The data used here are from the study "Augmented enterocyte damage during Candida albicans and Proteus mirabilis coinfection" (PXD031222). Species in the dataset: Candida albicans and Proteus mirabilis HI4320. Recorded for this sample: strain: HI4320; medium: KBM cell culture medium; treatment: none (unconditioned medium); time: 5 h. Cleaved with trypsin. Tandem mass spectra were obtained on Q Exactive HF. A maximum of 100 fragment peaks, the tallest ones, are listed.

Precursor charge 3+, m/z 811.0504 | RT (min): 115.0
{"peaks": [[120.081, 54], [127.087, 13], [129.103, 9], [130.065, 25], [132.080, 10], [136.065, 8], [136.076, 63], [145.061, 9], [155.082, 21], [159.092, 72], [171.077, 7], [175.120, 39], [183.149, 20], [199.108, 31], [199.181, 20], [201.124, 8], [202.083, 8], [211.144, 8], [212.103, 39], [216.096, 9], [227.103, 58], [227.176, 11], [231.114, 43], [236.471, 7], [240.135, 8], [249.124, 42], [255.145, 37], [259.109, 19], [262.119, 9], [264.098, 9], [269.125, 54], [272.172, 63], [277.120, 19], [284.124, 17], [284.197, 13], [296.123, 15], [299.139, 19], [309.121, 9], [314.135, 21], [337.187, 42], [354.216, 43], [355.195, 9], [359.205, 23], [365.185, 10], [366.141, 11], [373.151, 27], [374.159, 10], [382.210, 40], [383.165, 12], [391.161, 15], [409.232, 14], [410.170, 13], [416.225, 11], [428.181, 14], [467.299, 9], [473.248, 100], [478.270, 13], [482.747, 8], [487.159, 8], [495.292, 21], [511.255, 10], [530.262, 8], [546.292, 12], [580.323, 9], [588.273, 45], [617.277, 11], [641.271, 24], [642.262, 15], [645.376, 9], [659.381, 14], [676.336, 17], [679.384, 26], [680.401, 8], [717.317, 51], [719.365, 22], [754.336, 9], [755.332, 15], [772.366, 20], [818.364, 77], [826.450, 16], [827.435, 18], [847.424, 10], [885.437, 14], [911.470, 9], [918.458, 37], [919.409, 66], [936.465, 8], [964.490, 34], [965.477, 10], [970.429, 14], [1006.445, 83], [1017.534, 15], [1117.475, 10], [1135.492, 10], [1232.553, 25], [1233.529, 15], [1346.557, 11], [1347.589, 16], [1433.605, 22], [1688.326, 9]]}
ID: EFNPNGIILSGGPESTTEDNSPR
Assignment confidence: 0.99
Precursor mass error: -0.2 ppm | Backbone bonds with an ion: 17 of 22 | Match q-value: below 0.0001 | From protein: GMP synthase [glutamine-hydrolyzing] (guaA, B4EY59) | Protein positions: 48-70 | Neutral mass: 2430.129 Da
Interpreted peaks:
- y1, 175.120
- y2, 272.172
- y3, 359.205
- y4, 473.248
- y5, 588.273
- y6, 717.317
- y7, 818.364
- y8, 919.409
- y9, 1006.445
- y10, 1135.492
- y11, 1232.553
- y13, 1346.557
- y14, 1433.605
- b2, 277.120
- b3, 391.161
- b7, 772.366
- b8, 885.437
- y2-NH3, 255.145
- y10-H2O, 1117.475
- b2-H2O, 259.109
- b3-H2O, 373.151
- b6-H2O, 641.271
- b6-NH3, 642.262
- b7-NH3, 755.332
- a2, 249.124
- GP-CO internal, 127.087
- SG internal, 145.061
- GP internal, 155.082
- PE-CO internal, 199.108
- II-CO internal, 199.181
- LS internal, 201.124
- NS internal, 202.083
- NP internal, 212.103
- PE internal, 227.103
- II internal, 227.176
- FN internal, 262.119
- PNG internal, 269.125
- GPE internal, 284.124
- GII internal, 284.197
- PES-H2O internal, 296.123
- PES internal, 314.135
- PNGI internal, 382.210
- NPNG internal, 383.165
- PNGII internal, 495.292
- immonium F, 120.081